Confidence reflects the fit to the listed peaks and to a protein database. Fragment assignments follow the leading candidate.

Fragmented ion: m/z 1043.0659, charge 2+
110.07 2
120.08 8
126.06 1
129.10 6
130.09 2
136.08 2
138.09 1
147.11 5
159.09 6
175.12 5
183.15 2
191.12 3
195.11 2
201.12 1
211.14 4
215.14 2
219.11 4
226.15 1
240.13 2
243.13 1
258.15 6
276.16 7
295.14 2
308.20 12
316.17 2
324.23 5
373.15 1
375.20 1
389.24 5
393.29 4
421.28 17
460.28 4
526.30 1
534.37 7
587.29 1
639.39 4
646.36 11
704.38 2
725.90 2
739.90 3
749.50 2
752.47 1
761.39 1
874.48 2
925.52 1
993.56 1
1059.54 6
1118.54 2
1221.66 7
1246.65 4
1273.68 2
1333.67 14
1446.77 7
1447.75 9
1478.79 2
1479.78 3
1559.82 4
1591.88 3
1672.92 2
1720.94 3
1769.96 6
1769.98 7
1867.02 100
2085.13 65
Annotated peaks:
m/z 147.11: y1 +K
m/z 276.16: y2 +E
m/z 389.24: y3 +I
m/z 460.28: y4 +A
m/z 646.36: y5 +W
m/z 761.39: y6 +D
m/z 874.48: y7 +L
m/z 1118.54: y9 +ED
m/z 1246.65: y10 +K
m/z 1333.67: y11 +S
m/z 1446.77: y12 +I
m/z 1559.82: y13 +I
m/z 1672.92: y14 +L
m/z 1769.98: y15 +P
m/z 1867.02: y16 +P
m/z 219.11: b2 +FA
m/z 316.17: b3 +P
m/z 526.30: b5 +PL
m/z 639.39: b6 +I
m/z 752.47: b7 +I
m/z 129.10: y1-H2O
m/z 130.09: y1-NH3
m/z 258.15: y2-H2O
m/z 191.12: a2
m/z 2085.13: prec
m/z 183.15: internal PL-CO
m/z 195.11: internal PP
m/z 201.12: internal IS
m/z 211.14: internal PL
m/z 215.14: internal IE-CO
m/z 243.13: internal IE
m/z 308.20: internal PPL
m/z 324.23: internal PLI
m/z 373.15: internal DWA
m/z 421.28: internal PPLI
m/z 534.37: internal PPLII
m/z 120.08: Imm-F
m/z 159.09: Imm-W
Candidate: FAPPLIISKEDLDWAIEK
Match confidence: near certain
Competing matches: none
PTMs: none
Formula: C99H153N21O28
Error: -1.0 ppm
Bond coverage: 15 of 17
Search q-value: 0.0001
Protein match: Ornithine aminotransferase (rocD, P38021)
Species: Bacillus subtilis
Observed mass: 2084.117 Da
Order not fixed by the main ion series: F1-A2, E10-D11

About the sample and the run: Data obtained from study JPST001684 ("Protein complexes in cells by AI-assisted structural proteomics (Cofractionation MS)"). This sample is of Bacillus subtilis subsp. subtilis str. 168 origin. The protease used was trypsin. Recorded on Q Exactive.